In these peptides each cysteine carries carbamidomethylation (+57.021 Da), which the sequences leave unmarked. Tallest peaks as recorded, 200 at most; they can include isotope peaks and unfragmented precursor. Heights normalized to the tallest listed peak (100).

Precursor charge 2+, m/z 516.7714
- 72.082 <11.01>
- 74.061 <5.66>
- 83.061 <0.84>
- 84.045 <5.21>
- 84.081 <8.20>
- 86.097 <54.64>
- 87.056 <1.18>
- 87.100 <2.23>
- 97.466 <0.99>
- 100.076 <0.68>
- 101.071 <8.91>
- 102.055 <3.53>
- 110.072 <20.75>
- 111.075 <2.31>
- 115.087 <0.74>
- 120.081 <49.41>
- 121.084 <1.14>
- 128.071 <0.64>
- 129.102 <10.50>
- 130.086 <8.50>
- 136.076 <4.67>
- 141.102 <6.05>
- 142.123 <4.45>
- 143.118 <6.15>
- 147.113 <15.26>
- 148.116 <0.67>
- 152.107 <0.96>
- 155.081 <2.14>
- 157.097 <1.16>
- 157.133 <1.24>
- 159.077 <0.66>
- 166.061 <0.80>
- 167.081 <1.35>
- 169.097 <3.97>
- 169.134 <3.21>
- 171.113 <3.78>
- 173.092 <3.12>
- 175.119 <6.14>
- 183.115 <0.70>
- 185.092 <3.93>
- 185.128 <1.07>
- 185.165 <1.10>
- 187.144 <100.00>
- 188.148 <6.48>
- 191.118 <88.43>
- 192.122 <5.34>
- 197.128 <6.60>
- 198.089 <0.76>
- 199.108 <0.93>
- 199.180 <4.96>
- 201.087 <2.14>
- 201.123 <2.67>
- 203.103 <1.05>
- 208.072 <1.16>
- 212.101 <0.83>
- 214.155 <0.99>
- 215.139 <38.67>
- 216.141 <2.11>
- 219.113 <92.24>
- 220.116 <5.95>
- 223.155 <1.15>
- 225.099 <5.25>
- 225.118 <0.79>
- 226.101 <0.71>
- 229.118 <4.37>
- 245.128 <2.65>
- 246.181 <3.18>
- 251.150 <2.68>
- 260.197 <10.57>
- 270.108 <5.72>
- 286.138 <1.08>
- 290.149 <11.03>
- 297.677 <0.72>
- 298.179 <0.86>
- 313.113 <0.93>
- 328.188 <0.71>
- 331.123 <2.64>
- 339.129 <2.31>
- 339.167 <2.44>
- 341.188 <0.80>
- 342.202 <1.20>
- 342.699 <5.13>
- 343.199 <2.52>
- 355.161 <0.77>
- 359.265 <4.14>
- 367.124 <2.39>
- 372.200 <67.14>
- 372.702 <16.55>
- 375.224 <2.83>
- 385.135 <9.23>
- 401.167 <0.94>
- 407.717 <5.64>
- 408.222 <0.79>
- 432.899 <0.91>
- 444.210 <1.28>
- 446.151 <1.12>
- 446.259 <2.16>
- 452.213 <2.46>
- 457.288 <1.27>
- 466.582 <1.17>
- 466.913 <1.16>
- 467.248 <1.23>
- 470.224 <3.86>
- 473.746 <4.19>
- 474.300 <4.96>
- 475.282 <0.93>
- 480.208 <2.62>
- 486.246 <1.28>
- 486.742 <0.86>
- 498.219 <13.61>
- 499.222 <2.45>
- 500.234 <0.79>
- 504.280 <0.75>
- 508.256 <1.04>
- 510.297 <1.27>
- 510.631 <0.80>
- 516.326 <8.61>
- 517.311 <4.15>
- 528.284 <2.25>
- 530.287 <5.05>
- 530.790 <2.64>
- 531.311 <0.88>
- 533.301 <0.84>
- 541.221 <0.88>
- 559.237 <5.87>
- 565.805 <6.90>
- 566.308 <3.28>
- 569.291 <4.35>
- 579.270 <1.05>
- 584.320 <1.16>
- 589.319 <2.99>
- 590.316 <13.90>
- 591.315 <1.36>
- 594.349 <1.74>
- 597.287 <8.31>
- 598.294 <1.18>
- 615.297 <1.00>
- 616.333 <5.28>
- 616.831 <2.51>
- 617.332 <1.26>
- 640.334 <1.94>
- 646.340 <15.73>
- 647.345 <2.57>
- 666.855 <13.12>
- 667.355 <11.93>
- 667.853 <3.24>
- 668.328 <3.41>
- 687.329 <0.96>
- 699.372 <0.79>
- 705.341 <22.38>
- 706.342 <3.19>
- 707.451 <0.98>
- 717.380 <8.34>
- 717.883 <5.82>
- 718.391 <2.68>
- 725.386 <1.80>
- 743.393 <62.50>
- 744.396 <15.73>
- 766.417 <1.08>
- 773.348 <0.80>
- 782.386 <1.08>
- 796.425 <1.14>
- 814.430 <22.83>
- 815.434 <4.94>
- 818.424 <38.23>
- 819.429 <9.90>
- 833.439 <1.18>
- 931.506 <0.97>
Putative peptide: AFAPGDDLVK
Confidence: 99%
Mods: none | Formula: C47H73N11O15 | Monoisotopic mass: 1031.5288 Da | Share of listed intensity explained: 54% | Backbone bonds with an ion: 7 of 9 | Protein match: 5-formyltetrahydrofolate cyclo-ligase (EHO51_05190, A0A3G8M391) | Measured neutral mass: 1031.528 Da
Fragment assignments: 219.113 is b2, 191.118 is a2, 372.200 is y7 2+, 743.393 is y7, 86.097 is immonium L/I, 120.081 is immonium F, 814.430 is y8, 372.702 is y7 2+ isotope, 646.340 is y6, 744.396 is y7 isotope, 147.113 is y1, 498.219 is int(PGDDL), 290.149 is b3, 72.082 is immonium V, 129.102 is y1-H2O, 385.135 is int(PGDD), 130.086 is y1-NH3, 597.287 is int(PGDDLV), 84.081 is immonium K-NH3, 141.102 is int(AP-CO), 220.116 is b2 isotope, 270.108 is int(PGD), 407.717 is y8 2+, 192.122 is a2 isotope, 815.434 is y8 isotope, 229.118 is int(DL), 359.265 is y3, 169.097 is int(AP), 246.181 is y2, 589.319 is y5, 201.123 is int(DL-CO), 647.345 is y6 isotope, 499.222 is int(PGDDL) isotope, 87.100 is immonium L/I isotope, 155.081 is int(PG), 725.386 is y7-H2O, 598.294 is int(PGDDLV) isotope, 796.425 is y8-H2O, 121.084 is immonium F isotope, 508.256 is prec-NH3 2+, 401.167 is int(GDDL), 408.222 is y8 2+ isotope, 328.188 is int(DLV), 148.116 is y1 isotope
Probably co-isolated: TLLDGSADLK/2 at m/z 516.78, with 215.139 is b2, 260.197 is y2, 375.224 is y3, 446.259 is y4, 590.316 is y6, 705.341 is y7, 818.424 is y8, 931.506 is y9

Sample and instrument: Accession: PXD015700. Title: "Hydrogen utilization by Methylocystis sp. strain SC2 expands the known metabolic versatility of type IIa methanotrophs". The sample was sourced from Methylocystis hydrogenophila. Sample details: strain: SC2; material: cells. Protein digestion was performed with trypsin. MS/MS acquired on Q Exactive.